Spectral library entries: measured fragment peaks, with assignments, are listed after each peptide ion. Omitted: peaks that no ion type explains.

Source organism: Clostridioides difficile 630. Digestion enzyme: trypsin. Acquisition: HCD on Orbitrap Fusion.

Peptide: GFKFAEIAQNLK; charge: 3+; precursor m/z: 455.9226
147.113; 3715 y(1)
177.101; 3880 a(2)
200.103; 3048 internal AQ
219.113; 2245 internal FA
314.145; 4285 internal AQN
374.240; 3404 y(3)
485.277; 4412 y(4)-NH3
502.305; 2714 y(4)
551.294; 3255 b(5)
573.337; 10000 y(5)
680.346; 5757 b(6)
Assignment confidence: almost certain, 99%

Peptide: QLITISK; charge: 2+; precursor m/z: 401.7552
147.113; 3416 y(1)
173.129; 849 internal IS-CO
187.144; 3005 internal IT-CO
197.128; 5547 internal IT-H2O
201.124; 541 internal IS
214.155; 1912 a(2)
215.139; 2734 internal IT
216.134; 2666 y(2)-H2O
217.119; 531 y(2)-NH3
224.139; 3916 b(2)-H2O
225.122; 739 b(2)-NH3
234.145; 10000 y(2)
242.152; 464 b(2)
302.171; 521 internal TIS
337.225; 1589 b(3)-H2O
347.228; 2094 y(3)
392.751; 1099 precursor-H2O++
430.269; 416 y(4)-H2O
438.273; 1415 b(4)-H2O
439.259; 514 b(4)-NH3
448.276; 4487 y(4)
561.366; 1642 y(5)
Assignment confidence: almost certain, 98%

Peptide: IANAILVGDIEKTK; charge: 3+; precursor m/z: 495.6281
147.112; 487 y(1)
157.134; 4771 a(2)
158.092; 1719 internal AN-CO
185.128; 3291 b(2)
185.165; 1415 internal LV-CO
186.087; 5400 internal AN
199.181; 1165 internal IL-CO
213.160; 506 internal LV
227.176; 998 internal IL
230.150; 552 y(2)-H2O
240.134; 2227 internal EK-H2O
243.134; 387 internal IE
248.161; 1083 y(2)
257.124; 5063 internal ANA
258.146; 544 internal EK
271.177; 565 a(3)
272.124; 602 internal VGD
281.161; 246 b(3)-H2O
282.145; 482 b(3)-NH3
286.139; 763 internal GDI
298.213; 884 internal AIL
299.171; 6226 b(3)
309.694; 428 y(5)++
342.213; 1437 a(4)
353.180; 1141 b(4)-NH3
358.245; 328 y(3)-H2O
367.205; 260 y(6)++
370.208; 4077 b(4)
376.255; 2352 y(3)
385.208; 509 internal LVGD
395.719; 482 y(7)++
412.253; 1079 internal NAIL
415.183; 1349 internal GDIE
445.254; 540 y(8)++
455.298; 869 a(5)
466.264; 1176 b(5)-NH3
472.274; 311 internal IEKT
483.292; 1835 b(5)
487.292; 796 y(4)-H2O
501.797; 588 y(9)++
505.297; 2007 y(4)
558.338; 290 y(10)++
579.350; 442 b(6)-NH3
596.370; 341 b(6)
618.384; 2612 y(5)
733.413; 1144 y(6)
772.422; 518 y(7)-H2O
790.431; 10000 y(7)
871.488; 258 y(8)-H2O
889.500; 6235 y(8)
984.574; 344 y(9)-H2O
1002.583; 5894 y(9)
1115.670; 1071 y(10)
Assignment confidence: almost certain, 99%

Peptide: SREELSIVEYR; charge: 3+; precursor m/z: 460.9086
158.092; 1334 y(1)-NH3
173.128; 1992 internal LS-CO
175.119; 2328 y(1)
185.164; 425 internal IV-CO
201.122; 1158 internal LS
213.159; 312 internal IV
227.113; 626 b(2)-NH3
229.118; 725 internal VE
283.649; 293 y(4)++
321.155; 1688 y(2)-NH3
338.182; 8359 y(2)
342.669; 370 b(6)-H2O++
345.188; 439 a(3)
356.156; 376 b(3)-NH3
373.181; 846 b(3)
449.215; 1014 y(3)-H2O
450.199; 603 y(3)-NH3
467.225; 6299 y(3)
474.230; 1646 a(4)
485.196; 430 b(4)-NH3
502.226; 5962 b(4)
566.293; 10000 y(4)
587.314; 1059 a(5)
615.314; 2710 b(5)
674.347; 2537 a(6)
679.376; 2421 y(5)
684.330; 5996 b(6)-H2O
702.343; 6006 b(6)
766.411; 1450 y(6)
787.431; 2698 a(7)
815.423; 1343 b(7)
Assignment confidence: almost certain, 99%

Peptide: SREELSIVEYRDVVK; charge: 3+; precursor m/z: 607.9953
147.113; 3789 y(1)
201.123; 350 internal LS
213.160; 330 internal IV
227.114; 325 b(2)-NH3
229.119; 317 internal VE
246.181; 942 y(2)
345.251; 501 y(3)
351.674; 437 b(6)++
390.223; 998 y(6)++
435.202; 505 internal YRD
502.226; 1586 b(4)
504.281; 610 y(8)++
615.311; 1255 b(5)
652.368; 357 y(11)-NH3++
674.349; 506 a(6)
684.330; 2111 b(6)-H2O
702.344; 4084 b(6)
730.368; 410 b(12)-H2O++
730.862; 622 b(12)-NH3++
739.370; 10000 b(12)++
779.441; 1957 y(6)
787.427; 1296 a(7)
788.904; 4380 b(13)++
815.423; 3381 b(7)
838.434; 3000 b(14)++
891.455; 520 y(7)-NH3
908.485; 2343 y(7)
914.498; 483 b(8)
1007.560; 2666 y(8)
1043.540; 1057 b(9)
Assignment confidence: almost certain, 99%